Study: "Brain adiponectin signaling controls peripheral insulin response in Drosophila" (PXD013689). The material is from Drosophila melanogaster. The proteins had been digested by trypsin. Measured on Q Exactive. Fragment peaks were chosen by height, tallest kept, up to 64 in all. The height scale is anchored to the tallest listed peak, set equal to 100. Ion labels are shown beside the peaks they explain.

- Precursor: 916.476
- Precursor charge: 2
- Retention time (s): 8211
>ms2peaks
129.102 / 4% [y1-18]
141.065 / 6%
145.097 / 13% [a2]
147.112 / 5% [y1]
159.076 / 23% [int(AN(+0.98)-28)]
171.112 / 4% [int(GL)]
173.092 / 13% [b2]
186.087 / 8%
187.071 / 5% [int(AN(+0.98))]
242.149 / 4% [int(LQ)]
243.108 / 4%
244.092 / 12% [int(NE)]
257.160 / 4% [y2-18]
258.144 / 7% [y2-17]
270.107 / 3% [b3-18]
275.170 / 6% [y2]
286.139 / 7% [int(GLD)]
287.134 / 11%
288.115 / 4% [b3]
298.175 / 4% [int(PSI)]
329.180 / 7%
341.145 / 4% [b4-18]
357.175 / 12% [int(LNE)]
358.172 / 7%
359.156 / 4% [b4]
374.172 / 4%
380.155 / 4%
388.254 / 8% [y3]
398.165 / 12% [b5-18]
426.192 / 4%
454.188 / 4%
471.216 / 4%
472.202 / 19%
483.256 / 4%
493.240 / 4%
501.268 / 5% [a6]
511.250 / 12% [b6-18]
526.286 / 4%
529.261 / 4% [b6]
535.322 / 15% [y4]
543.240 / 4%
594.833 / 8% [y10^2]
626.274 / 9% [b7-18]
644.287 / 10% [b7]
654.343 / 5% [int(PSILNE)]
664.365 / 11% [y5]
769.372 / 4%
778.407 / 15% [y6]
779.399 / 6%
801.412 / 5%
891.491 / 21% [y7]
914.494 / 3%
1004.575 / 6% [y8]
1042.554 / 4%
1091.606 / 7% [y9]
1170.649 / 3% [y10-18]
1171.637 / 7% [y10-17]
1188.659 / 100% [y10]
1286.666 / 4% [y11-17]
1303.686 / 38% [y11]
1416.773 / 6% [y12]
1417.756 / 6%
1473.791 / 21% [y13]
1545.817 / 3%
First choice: TAN(+0.98)AGLDPSILNEFLQK (moderate)